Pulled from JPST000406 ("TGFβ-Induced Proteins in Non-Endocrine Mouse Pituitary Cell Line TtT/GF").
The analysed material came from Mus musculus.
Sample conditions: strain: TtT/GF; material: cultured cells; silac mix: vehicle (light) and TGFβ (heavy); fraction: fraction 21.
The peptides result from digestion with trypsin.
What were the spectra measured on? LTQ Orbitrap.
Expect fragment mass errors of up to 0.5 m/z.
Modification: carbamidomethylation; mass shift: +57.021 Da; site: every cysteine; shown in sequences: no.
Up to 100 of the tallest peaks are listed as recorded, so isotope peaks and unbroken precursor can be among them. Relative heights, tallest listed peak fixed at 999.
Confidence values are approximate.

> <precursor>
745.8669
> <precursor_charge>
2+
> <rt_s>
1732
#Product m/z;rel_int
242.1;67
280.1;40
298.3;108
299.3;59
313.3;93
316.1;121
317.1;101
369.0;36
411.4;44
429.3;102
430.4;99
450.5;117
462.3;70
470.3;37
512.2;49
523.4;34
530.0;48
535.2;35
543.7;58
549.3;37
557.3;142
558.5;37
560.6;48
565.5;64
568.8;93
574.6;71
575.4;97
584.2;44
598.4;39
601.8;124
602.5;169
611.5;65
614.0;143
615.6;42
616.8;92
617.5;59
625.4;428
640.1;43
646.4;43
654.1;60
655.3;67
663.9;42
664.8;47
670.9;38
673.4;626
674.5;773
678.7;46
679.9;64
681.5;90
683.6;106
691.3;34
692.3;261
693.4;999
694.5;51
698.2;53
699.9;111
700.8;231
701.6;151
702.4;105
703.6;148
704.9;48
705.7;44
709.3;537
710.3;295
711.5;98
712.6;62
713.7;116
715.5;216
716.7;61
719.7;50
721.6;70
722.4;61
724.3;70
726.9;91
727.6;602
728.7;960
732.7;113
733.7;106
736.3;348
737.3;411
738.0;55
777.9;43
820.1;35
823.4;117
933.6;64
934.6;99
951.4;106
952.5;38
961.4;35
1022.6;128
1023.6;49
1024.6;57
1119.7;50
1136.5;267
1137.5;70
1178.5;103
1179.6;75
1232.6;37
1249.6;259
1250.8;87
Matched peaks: {"313.3": "y2", "549.3": "y4", "709.3": "y5", "823.4": "y6", "951.4": "y7", "1136.5": "y9", "568.8": "y9^2", "1249.6": "y10", "625.4": "y10^2", "242.1": "b2", "1178.5": "b10", "691.3": "y5-H2O", "692.3": "y5-NH3", "1232.6": "y10-NH3", "523.4": "b5-NH3", "737.3": "parent-H2O^2", "710.3": "y5 M+1", "952.5": "y7 M+1", "1137.5": "y9 M+1", "1179.6": "b10 M+1"}
Proposed sequence: LQINAQNCVHCK(+6)
Confidence: 0.99
PTMs: a heavy SILAC label on K12; Calculated monoisotopic mass: 1489.7225 Da; Share of listed intensity explained: 25%; Protein: Electron transfer flavoprotein-ubiquinone oxidoreductase, mitochondrial (Etfdh, Q921G7); Organism: Mus musculus; Precursor neutral mass: 1489.719 Da; Order not shown by the fragments: L1-Q2, N4-A5, V9-H10, C11-K12